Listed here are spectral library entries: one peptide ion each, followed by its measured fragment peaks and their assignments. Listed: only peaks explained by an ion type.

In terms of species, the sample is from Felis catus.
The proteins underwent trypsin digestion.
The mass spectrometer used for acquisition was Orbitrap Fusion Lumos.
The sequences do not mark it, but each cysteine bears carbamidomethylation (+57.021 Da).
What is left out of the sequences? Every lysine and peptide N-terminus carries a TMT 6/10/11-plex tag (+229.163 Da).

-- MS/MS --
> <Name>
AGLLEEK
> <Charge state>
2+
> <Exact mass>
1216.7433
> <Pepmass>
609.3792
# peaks
• 102.055   42 (immonium E)
• 230.169   999 (whole tag)
• 330.233   171 (a2)
• 358.228   500 (b2)
• 376.275   431 (y1)
• 443.317   103 (a3)
• 471.312   411 (b3)
• 487.308   53 (y2-H2O)
• 505.317   197 (y2)
• 556.400   59 (a4)
• 584.395   245 (b4)
• 600.373   116 (prec-H2O++)
• 600.866   185 (prec-NH3++)
• 634.359   352 (y3)
• 713.436   198 (b5)
• 747.443   326 (y4)
• 842.478   167 (b6)
• 860.523   418 (y5)
Estimated probability: 95%